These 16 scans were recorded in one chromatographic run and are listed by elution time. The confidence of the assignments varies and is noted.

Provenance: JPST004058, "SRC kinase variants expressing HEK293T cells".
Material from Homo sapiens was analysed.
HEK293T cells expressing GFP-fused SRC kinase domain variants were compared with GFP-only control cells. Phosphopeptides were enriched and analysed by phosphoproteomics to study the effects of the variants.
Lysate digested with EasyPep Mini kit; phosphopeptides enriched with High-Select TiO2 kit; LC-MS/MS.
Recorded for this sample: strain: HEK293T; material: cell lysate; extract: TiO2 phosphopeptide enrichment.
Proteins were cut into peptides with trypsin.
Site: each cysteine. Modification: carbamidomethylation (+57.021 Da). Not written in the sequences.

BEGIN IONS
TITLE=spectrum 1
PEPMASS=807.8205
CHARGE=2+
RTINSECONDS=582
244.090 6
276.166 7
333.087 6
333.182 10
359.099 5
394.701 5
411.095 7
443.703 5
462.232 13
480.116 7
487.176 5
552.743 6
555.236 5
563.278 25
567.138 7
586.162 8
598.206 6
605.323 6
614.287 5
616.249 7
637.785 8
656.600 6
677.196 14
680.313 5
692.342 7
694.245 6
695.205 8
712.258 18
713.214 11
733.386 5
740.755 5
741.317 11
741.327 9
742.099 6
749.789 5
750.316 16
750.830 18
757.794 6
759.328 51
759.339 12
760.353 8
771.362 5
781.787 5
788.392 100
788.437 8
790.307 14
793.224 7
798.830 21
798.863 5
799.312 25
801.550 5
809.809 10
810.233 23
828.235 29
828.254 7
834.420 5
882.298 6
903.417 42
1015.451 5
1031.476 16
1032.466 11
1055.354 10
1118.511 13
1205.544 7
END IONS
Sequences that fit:
#1 T[Phospho]ELCENVDPNSEK, 0.90
Monoisotopic mass: 1613.6280 Da | Error: -1.0 ppm | Share of listed intensity explained: 27% | Bonds covered: 3 of 12 | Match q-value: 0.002 | From protein: Isoform 5 of Metabotropic glutamate receptor 7 (GRM7, Q14831-5) | Position in protein: 890-902 | Protein's organism: Homo sapiens
Ions assigned:
- 788.39: y7
- 1031.48: y9 +EN
- 713.21: b5
- 771.36: y7-NH3
- 695.21: b5-H2O
- 810.23: b6-NH3
- 798.83: prec-H2O++
- 799.31: prec-NH3++

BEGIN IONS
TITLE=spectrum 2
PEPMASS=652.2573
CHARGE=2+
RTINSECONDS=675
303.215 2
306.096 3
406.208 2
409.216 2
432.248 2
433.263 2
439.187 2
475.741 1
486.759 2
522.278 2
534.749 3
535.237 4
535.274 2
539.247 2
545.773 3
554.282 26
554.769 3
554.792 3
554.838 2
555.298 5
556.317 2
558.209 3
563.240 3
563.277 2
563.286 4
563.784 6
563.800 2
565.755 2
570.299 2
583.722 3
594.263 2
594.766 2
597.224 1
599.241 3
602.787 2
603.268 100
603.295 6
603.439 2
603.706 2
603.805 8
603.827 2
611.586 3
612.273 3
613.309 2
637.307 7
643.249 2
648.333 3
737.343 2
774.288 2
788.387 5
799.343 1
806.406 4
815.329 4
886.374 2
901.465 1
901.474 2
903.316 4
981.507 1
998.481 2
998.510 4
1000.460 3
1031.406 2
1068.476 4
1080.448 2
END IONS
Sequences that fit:
#1 HS[Phospho]LAS[Phospho]TDEKR, 0.98
Monoisotopic mass: 1302.5007 Da | Error: -0.5 ppm | Share of listed intensity explained: 48% | Bonds covered: 6 of 9 | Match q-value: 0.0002 | From protein: Prolow-density lipoprotein receptor-related protein 1 (LRP1, Q07954) | Position in protein: 4519-4528 | Protein's organism: Homo sapiens
Ions assigned:
- 303.22: y2 +KR
- 432.25: y3 +E
- 648.33: y5 +TD
- 815.33: y6 +S[Phospho]
- 886.37: y7 +A
- 583.72: y9++ +S[Phospho]L
- 788.39: y7-H3PO4
- 901.47: y8-H3PO4
- 1068.48: y9-H3PO4
- 534.75: y9-H3PO4++
- 558.21: b5-H3PO4
- 774.29: b7-H3PO4
- 903.32: b8-H3PO4
- 1031.41: b9-H3PO4
- 603.27: prec-H3PO4++
- 643.25: prec-H2O++

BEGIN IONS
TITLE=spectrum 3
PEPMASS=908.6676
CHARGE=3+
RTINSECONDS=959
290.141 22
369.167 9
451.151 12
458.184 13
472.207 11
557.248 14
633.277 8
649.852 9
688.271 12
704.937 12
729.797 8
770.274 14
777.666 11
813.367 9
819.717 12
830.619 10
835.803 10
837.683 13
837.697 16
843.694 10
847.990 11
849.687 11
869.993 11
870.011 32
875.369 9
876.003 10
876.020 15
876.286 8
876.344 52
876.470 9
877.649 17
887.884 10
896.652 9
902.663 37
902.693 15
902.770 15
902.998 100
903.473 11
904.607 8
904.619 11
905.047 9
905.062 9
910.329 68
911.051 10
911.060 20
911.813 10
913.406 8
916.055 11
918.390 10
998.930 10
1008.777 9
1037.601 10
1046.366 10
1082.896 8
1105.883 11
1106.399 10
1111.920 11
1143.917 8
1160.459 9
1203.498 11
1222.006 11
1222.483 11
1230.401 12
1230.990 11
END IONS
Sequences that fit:
#1 EGEAAGGDHETES[Phospho]TS[Phospho]DKETDIDDR, 0.15
#2 EGEAAGGDHETESTS[Phospho]DKET[Phospho]DIDDR, 0.10
#3 EGEAAGGDHETES[Phospho]TSDKET[Phospho]DIDDR, 0.05
#4 EGEAAGGDHETEST[Phospho]S[Phospho]DKETDIDDR, 0.05
The peaks do not settle the modification site.
Ions assigned (first sequence):
- 290.14: y2 +DR
- 633.28: y5 +DID
- 835.80: y13++
- 458.18: b5
- 1046.37: b19++
- 876.00: prec-H3PO4+++
- 902.66: prec-H2O+++
- 903.00: prec-NH3+++

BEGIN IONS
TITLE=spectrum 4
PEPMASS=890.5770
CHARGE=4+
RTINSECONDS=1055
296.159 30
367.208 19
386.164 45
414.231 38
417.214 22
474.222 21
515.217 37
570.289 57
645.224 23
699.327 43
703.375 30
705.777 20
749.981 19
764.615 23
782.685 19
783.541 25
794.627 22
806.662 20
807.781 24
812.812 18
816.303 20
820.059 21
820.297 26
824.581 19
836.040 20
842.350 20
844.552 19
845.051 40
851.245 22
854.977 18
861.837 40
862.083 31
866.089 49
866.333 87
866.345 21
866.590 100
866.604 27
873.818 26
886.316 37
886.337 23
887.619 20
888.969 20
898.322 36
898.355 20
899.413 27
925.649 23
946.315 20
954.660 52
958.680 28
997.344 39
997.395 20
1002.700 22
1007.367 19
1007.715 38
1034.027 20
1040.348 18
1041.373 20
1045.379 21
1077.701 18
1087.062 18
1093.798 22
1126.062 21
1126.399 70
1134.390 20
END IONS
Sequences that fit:
#1 ALEQQEAESDS[Phospho]S[Phospho]DTEEKDDDDDDEEDVGKR, 0.20
#2 ALEQQEAES[Phospho]DSS[Phospho]DTEEKDDDDDDEEDVGKR, 0.15
#3 ALEQQEAESDS[Phospho]SDT[Phospho]EEKDDDDDDEEDVGKR, 0.15
#4 ALEQQEAES[Phospho]DS[Phospho]SDTEEKDDDDDDEEDVGKR, 0.15
The peaks do not settle the modification site.
Ions assigned (first sequence):
- 703.38: y6
- 474.22: y8++ +DE
- 764.62: y19+++
- 997.34: y25+++
- 844.55: y28++++ +EQQ
- 570.29: b5
- 699.33: b6 +E
- 899.41: b8 +AE
- 1134.39: b19++
- 296.16: b3-H2O
- 866.09: prec-H3PO4++++
- 886.32: prec-NH3++++
- 866.33: prec-H3PO4++++ iso1
- 866.35: prec-H3PO4++++ iso1
- 866.59: prec-H3PO4++++ iso2
- 866.60: prec-H3PO4++++ iso2

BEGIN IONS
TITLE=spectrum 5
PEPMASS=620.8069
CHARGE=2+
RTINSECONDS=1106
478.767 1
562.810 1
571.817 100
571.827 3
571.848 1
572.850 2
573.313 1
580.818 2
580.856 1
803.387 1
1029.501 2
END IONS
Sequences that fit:
#1 SVIESNRIS[Phospho]R, 0.35
#2 SVIES[Phospho]NRISR, 0.25
The peaks do not settle the modification site.
Ions assigned (first sequence):
- 478.77: y8-H3PO4++
- 571.82: prec-H3PO4++

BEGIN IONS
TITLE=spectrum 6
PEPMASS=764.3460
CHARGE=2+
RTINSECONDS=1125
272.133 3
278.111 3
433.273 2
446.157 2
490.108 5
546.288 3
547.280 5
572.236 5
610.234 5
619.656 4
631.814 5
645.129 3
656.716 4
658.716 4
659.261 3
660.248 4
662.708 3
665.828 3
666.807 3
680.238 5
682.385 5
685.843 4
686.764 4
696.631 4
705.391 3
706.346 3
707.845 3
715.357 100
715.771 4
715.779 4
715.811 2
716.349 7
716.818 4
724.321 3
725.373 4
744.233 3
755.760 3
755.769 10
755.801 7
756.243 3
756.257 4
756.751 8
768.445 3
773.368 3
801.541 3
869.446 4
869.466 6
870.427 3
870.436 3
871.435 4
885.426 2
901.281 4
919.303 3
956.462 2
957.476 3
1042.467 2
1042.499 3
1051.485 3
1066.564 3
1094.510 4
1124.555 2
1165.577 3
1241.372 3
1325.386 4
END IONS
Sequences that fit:
#1 VSPAHS[Phospho]PPENGLDK, 0.50
#2 VS[Phospho]PAHSPPENGLDK, 0.10
The peaks do not settle the modification site.
Ions assigned (first sequence):
- 546.29: y5
- 869.45: y8 +PPE
- 659.26: b6
- 665.83: y13-H3PO4++
- 715.36: prec-H3PO4++

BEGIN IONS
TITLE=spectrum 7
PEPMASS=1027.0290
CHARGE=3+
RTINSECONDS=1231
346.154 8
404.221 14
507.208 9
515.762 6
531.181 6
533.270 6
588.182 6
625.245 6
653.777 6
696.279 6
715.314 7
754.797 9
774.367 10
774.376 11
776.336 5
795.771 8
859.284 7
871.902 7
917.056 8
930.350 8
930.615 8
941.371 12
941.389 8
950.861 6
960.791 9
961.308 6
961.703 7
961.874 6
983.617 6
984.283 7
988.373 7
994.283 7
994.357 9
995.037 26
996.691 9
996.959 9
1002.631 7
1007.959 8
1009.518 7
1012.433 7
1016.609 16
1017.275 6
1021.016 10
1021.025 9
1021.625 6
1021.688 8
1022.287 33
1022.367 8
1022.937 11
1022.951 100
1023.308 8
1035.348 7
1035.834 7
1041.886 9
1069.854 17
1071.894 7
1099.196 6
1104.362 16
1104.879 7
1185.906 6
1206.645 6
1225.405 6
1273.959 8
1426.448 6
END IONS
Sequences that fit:
#1 HDYDDSSEEQSAEDSY[Phospho]EAS[Phospho]PGSETQR, 0.15
#2 HDYDDSS[Phospho]EEQSAEDSYEAS[Phospho]PGSETQR, 0.10
#3 HDYDDS[Phospho]SEEQSAEDSYEAS[Phospho]PGSETQR, 0.10
#4 HDYDDSSEEQS[Phospho]AEDSYEAS[Phospho]PGSETQR, 0.10
The peaks do not settle the modification site.
Ions assigned (first sequence):
- 404.22: y3 +TQR
- 533.27: y4 +E
- 774.38: y7 +PGS
- 941.37: y8 +S[Phospho]
- 531.18: b4
- 1069.85: b18++
- 795.77: b14-H2O++
- 960.79: b16-H2O++
- 961.31: b16-NH3++
- 1104.36: b19-H3PO4++
- 994.36: prec-H3PO4+++
- 1021.03: prec-H2O+++

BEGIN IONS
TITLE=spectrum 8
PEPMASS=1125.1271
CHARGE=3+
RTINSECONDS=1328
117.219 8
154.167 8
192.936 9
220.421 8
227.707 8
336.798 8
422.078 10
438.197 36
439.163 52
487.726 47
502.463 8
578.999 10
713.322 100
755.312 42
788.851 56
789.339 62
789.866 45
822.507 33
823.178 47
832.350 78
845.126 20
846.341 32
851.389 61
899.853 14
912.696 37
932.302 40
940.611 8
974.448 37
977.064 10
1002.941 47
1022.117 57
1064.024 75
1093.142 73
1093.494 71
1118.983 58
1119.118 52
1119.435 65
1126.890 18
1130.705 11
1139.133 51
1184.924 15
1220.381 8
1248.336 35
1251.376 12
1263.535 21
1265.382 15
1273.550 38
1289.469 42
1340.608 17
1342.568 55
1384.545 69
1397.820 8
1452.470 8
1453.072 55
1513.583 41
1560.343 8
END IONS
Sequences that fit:
#1 QPGSTAQY[Phospho]DAGAGSPEAEPTDSDSPPSSSADASR, 0.55
Ions assigned:
- 974.45: y10
- 487.73: y10++
- 1263.54: y13 +SDS
- 788.85: y16++ +PTD
- 1119.12: prec-H2O+++
- 1119.44: prec-NH3+++

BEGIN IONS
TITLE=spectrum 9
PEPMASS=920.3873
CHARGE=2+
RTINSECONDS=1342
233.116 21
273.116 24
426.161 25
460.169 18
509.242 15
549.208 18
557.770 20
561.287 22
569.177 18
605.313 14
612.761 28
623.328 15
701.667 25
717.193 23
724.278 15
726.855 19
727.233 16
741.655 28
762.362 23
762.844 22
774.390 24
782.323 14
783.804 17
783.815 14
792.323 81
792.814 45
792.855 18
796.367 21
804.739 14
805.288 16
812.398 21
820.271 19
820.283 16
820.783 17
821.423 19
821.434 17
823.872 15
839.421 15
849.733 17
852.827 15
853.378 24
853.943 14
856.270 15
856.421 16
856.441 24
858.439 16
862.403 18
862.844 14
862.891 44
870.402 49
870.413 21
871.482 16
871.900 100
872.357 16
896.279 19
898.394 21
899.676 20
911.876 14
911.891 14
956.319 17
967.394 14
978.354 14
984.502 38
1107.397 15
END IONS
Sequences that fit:
#1 NSATS[Phospho]ADEQPHIGNYR, 0.40
#2 NSAT[Phospho]SADEQPHIGNYR, 0.30
#3 NS[Phospho]ATSADEQPHIGNYR, 0.20
The peaks do not settle the modification site.
From protein: Serine/threonine-protein kinase MARK2 (MARK2, Q7KZI7) | Position in protein: 39-54 | Protein's organism: Homo sapiens
Ions assigned (first sequence):
- 509.24: y4
- 856.44: y7 +PHI
- 984.50: y8 +Q
- 273.12: b3 +NSA
- 727.23: b7
- 856.27: b8 +E
- 605.31: y5-NH3
- 839.42: y7-NH3
- 911.88: prec-NH3++

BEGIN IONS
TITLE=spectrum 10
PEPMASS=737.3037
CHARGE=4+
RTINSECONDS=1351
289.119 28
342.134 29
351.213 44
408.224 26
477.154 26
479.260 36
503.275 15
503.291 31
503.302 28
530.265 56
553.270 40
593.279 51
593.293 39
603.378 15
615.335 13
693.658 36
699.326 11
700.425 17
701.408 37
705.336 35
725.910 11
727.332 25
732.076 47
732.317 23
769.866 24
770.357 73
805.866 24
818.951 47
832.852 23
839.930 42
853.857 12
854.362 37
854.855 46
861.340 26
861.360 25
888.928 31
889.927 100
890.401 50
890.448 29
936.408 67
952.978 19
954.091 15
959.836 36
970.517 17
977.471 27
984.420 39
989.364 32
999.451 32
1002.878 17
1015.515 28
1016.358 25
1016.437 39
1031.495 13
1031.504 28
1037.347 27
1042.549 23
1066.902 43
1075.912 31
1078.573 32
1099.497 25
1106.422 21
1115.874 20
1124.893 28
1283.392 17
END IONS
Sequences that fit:
#1 KDEETEESEY[Phospho]DSEHENSEPVTNIR, 0.55
Ions assigned:
- 503.29: y4
- 732.32: b6
- 861.34: b7 +E
- 1016.36: b16++
- 1115.87: b18-NH3++

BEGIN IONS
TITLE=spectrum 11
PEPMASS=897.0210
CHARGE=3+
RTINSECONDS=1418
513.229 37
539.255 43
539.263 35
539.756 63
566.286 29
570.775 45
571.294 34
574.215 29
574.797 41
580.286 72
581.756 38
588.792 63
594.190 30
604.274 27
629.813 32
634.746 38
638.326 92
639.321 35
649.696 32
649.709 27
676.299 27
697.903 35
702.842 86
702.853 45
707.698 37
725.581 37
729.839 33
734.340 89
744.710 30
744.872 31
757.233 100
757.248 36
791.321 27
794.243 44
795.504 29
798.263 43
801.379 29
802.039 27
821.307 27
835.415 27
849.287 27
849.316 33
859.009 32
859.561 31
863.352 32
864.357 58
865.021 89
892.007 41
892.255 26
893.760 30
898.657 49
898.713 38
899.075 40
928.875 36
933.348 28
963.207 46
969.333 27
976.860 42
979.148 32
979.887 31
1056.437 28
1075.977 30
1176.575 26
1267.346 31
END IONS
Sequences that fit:
#1 RNNVTNYNTVVETNS[Phospho]DS[Phospho]DDEDK, 0.25
#2 RNNVTNYNTVVET[Phospho]NS[Phospho]DSDDEDK, 0.15
#3 RNNVTNYNTVVET[Phospho]NSDS[Phospho]DDEDK, 0.15
The peaks do not settle the modification site.
Ions assigned (first sequence):
- 707.70: y11++
- 757.23: y12++ +V
- 539.26: b9++
- 1176.58: b10 +V
- 588.79: b10++
- 638.33: b11++ +V
- 702.84: b12++ +E
- 1267.35: y10-H2O
- 594.19: y10-H3PO4++
- 798.26: y13-NH3++
- 629.81: b11-NH3++
- 801.38: b14-H2O++
- 864.36: prec-H3PO4+++

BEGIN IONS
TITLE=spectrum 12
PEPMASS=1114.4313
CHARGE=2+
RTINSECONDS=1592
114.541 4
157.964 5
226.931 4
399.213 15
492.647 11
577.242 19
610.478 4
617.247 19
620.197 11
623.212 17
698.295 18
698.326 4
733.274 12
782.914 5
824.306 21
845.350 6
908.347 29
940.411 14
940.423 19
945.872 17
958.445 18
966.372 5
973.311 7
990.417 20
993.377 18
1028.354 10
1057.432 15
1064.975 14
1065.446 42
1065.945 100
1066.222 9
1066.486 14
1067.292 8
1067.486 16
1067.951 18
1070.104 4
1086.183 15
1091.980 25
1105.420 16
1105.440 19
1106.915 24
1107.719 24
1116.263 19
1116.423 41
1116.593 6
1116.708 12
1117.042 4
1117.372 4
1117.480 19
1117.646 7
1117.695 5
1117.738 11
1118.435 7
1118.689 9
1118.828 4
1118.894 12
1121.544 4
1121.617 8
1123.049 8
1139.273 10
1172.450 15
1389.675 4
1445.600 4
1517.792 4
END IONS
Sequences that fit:
#1 LEGDSDDLLEDSDS[Phospho]EEHSR, 0.75
#2 LEGDSDDLLEDS[Phospho]DSEEHSR, 0.10
The peaks do not settle the modification site.
From protein: Dual E2 ubiquitin-conjugating enzyme/E3 ubiquitin-protein ligase BIRC6 (BIRC6, Q9NR09) | Position in protein: 469-487 | Protein's organism: Homo sapiens
Ions assigned (first sequence):
- 399.21: y3 +HSR
- 824.31: y6 +S[Phospho]EE
- 993.38: y17++
- 617.25: b6
- 958.45: b9 +DLL
- 1172.45: y10-H3PO4
- 1065.45: prec-H3PO4++
- 1105.44: prec-H2O++
- 1065.95: prec-H3PO4++ iso1

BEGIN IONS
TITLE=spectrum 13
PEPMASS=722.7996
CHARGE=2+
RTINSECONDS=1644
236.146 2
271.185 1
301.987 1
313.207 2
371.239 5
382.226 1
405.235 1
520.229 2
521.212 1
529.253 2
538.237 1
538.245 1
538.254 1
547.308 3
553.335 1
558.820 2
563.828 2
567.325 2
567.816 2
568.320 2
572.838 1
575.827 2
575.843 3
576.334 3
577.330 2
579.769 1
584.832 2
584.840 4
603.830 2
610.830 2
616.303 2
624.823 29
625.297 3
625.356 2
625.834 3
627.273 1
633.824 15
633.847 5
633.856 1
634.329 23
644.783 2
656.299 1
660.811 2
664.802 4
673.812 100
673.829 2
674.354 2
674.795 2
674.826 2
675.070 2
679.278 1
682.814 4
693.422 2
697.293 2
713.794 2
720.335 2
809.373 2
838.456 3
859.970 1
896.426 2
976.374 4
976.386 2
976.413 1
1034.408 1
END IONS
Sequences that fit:
#1 DMGSRDSASS[Phospho]VPR, 0.80
Ions assigned:
- 371.24: y3 +VPR
- 538.24: y4 +S[Phospho]
- 520.23: y4-H2O
- 521.21: y4-NH3
- 679.28: y6-NH3
- 616.30: y12-H3PO4++
- 976.37: b10-H3PO4
- 673.81: prec-H3PO4++
- 713.79: prec-H2O++

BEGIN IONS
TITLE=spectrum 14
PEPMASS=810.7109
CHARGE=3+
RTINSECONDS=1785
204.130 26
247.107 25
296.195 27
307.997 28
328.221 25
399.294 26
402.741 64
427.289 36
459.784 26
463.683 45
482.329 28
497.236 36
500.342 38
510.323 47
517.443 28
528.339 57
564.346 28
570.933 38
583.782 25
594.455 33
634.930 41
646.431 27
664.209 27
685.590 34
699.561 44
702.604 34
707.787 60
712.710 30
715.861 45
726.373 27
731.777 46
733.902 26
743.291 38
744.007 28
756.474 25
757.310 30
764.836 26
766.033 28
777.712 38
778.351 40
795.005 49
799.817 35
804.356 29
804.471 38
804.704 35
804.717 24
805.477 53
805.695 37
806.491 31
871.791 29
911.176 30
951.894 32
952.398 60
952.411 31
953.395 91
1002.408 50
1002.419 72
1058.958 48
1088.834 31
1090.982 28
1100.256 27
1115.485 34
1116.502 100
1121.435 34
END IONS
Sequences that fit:
#1 VTLLTPAGATGSGGGTSGDSS[Phospho]KGEDK, 0.20
#2 VTLLTPAGATGSGGGTSGDS[Phospho]SKGEDK, 0.15
#3 VTLLTPAGATGSGGGTS[Phospho]GDSSKGEDK, 0.10
#4 VTLLTPAGATGS[Phospho]GGGTSGDSSKGEDK, 0.05
The peaks do not settle the modification site.
Ions assigned (first sequence):
- 743.29: y6
- 951.89: y21++
- 1002.41: y22++ +T
- 1058.96: y23++ +L
- 1115.49: y24++ +L
- 427.29: b4
- 528.34: b5 +T
- 296.20: b3-H2O
- 510.32: b5-H2O
- 806.49: b9-H2O
- 399.29: a4
- 500.34: a5
- 804.70: prec-H2O+++
- 952.40: y21++ iso1

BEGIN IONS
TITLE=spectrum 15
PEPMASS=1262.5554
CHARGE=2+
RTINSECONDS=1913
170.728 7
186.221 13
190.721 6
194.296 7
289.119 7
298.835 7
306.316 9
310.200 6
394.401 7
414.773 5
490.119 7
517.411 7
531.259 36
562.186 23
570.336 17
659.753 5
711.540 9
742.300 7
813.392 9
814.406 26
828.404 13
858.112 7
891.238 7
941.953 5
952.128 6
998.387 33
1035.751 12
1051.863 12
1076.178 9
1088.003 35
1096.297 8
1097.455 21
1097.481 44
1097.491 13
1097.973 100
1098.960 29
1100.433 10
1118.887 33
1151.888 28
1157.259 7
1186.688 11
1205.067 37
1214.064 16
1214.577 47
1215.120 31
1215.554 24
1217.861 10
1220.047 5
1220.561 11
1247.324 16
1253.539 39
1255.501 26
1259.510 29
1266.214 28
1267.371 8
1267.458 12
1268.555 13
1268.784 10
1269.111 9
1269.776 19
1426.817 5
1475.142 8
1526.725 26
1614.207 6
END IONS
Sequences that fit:
#1 LGLGLDDESNNQQAAATQS[Phospho]PGDSR, 0.55
Ions assigned:
- 531.26: y5
- 998.39: y9
- 813.39: b8
- 1526.73: b15
- 1253.54: prec-H2O++

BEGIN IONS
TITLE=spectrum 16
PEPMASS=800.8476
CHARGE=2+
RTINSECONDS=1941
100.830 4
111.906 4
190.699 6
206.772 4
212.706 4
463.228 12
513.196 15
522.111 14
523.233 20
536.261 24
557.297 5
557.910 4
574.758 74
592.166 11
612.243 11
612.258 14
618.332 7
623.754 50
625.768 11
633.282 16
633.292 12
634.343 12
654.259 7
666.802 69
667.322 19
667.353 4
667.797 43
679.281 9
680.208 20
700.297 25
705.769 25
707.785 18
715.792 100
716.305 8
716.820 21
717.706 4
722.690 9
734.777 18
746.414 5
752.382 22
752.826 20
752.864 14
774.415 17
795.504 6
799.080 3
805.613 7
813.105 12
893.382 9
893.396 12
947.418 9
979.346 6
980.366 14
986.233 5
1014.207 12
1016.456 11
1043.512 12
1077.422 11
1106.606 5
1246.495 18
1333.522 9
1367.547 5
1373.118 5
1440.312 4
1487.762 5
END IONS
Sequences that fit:
#1 GLPSPYNMSS[Phospho]APGSR, 0.60
#2 GLPSPYNMSSAPGS[Phospho]R, 0.25
#3 GLPSPYNMS[Phospho]SAPGSR, 0.05
The peaks do not settle the modification site.
From protein: Desmoplakin (DSP, P15924) | Position in protein: 2812-2826 | Protein's organism: Homo sapiens
Ions assigned (first sequence):
- 654.26: y6
- 1246.50: y11
- 623.75: y11++
- 1333.52: y12 +S
- 715.79: y13++ +P
- 947.42: b9
- 574.76: y11-H3PO4++
- 666.80: y13-H3PO4++
- 1016.46: b10-H3PO4